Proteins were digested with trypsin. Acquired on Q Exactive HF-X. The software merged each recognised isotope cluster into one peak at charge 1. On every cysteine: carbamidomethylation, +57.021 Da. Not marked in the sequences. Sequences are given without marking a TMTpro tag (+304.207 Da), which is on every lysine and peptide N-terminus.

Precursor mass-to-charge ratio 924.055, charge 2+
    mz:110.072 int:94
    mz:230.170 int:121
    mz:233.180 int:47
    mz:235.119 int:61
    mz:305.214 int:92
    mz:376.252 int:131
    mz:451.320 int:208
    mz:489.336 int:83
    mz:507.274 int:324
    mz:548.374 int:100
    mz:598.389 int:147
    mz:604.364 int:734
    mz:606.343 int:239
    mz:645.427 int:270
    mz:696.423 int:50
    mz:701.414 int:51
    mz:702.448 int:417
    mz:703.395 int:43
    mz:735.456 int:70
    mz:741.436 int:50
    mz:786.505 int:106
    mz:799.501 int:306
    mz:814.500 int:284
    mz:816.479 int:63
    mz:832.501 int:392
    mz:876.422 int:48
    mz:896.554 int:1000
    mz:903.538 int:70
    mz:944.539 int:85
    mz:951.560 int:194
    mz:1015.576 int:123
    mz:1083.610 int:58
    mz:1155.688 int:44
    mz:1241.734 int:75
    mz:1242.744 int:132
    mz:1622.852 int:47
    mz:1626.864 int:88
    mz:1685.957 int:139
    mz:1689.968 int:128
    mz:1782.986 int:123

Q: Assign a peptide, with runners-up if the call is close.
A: {"ALDPLHPPGPPK": "99%"}

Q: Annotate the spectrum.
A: 110.072 H immonium; 235.119 int HP; 305.214 whole tag; 376.252 b1; 451.320 y1; 489.336 b2; 548.374 y2; 604.364 b3; 645.427 y3; 701.414 b4; 702.448 y4; 786.505 a5; 799.501 y5; 814.500 b5; 896.554 y6; 951.560 b6

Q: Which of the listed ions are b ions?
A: b1, b2, b3, b4, b5 and b6.

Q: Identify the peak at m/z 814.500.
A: The peak at m/z 814.500 is assigned to b5, which represents the first 5 residues (ALDPL), charge 1+.